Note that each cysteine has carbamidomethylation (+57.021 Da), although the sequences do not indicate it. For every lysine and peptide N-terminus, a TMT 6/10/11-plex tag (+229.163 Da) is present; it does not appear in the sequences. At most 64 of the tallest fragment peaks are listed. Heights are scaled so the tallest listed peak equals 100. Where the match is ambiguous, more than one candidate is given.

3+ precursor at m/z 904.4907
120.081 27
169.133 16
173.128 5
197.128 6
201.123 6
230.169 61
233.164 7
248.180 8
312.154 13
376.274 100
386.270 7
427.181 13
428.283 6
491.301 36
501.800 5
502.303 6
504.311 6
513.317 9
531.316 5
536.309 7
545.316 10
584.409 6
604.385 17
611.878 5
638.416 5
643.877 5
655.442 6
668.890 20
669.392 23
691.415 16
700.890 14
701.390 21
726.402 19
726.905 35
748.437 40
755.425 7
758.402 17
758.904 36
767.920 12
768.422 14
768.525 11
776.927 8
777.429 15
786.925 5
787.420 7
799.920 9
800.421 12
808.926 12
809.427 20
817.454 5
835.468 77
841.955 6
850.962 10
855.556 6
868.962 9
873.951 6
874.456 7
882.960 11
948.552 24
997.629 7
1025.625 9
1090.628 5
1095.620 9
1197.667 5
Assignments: [(376.274, "y1"), (835.468, "y6"), (230.169, "whole tag"), (748.437, "y5"), (491.301, "y2"), (120.081, "immonium F"), (948.552, "y7"), (701.390, "b11²⁺ 13C"), (809.427, "b13²⁺ 13C"), (604.385, "y3"), (758.402, "b12²⁺"), (169.133, "int(PV-CO)"), (691.415, "y4"), (700.890, "b11²⁺"), (427.181, "int(PVDD)"), (312.154, "int(PVD)"), (800.421, "b13-H2O²⁺ 13C"), (808.926, "b13²⁺"), (768.525, "b5"), (545.316, "b8²⁺"), (1095.620, "y8"), (799.920, "b13-H2O²⁺"), (1025.625, "b8-CH4SO"), (874.456, "b14-NH3²⁺ 13C"), (536.309, "b8-H2O²⁺"), (386.270, "b1"), (655.442, "b4"), (201.123, "int(LS)"), (855.556, "b6"), (428.283, "b6²⁺"), (584.409, "b3"), (502.303, "b7²⁺ 13C"), (873.951, "b14-NH3²⁺"), (197.128, "int(PV)"), (638.416, "b4-NH3"), (173.128, "int(LS-CO)"), (501.800, "b7²⁺"), (817.454, "y6-H2O")]
Candidates, best first: {"RVVALSM[Oxidation]SPVDDTFISGSLDK": "high"}
Modified residues: oxidation on M7
Cleavages seen: 17 of 20
Source protein: WD repeat-containing protein 82 (Wdr82, Q8BFQ4)
Species: Mus musculus

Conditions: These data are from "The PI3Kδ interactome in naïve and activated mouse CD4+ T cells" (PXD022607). Organism: Mus musculus. The sample: material: CD4+ T cell blasts; extract: streptavidin affinity purification; mixed: p110δ-AviTag vs control pull-down, unstimulated vs TCR-stimulated. The protease used was trypsin. Mass spectrometer: Q Exactive Plus. Fragmentation method: HCD.